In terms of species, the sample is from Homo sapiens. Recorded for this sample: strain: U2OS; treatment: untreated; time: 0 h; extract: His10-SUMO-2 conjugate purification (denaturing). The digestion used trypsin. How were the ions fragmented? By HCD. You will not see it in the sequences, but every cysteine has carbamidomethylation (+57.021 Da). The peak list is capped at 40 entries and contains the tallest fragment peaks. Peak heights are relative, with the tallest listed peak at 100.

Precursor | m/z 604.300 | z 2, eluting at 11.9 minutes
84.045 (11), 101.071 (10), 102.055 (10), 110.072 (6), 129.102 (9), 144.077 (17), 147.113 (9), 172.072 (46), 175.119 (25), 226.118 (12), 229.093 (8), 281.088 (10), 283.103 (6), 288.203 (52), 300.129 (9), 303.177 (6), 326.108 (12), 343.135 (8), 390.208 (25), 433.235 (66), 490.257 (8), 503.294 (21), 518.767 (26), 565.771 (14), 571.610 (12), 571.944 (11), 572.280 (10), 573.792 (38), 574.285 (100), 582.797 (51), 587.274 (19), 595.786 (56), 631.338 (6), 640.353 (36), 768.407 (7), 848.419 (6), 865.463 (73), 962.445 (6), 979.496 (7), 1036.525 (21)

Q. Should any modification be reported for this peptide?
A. Yes, as follows: carbamylation on the N-terminus.

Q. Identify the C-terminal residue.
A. Arginine [R].

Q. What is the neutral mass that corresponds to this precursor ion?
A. The expression (m/z − 1.00728) × 2 evaluates to 1206.585 Da.

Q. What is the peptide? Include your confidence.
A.
- [Carbamyl]-QGNPQHLSQR | secure, 99%

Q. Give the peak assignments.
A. 865.463 = y7, 433.235 = y7++, 595.786 = prec-NH3++, 172.072 = b1, 640.353 = y5, 518.767 = y9++, 175.119 = y1, 390.208 = y3, 1036.525 = y9, 503.294 = y4, 144.077 = a1, 226.118 = internal PQ, 326.108 = b3-NH3, 84.045 = immonium Q-NH3, 101.071 = immonium Q, 229.093 = b2, 343.135 = b3, 490.257 = y8++, 768.407 = y6, 110.072 = immonium H, 303.177 = y2

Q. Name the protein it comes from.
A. B-cell lymphoma/leukemia 11B (BCL11B, Q9C0K0), residues 6 to 15.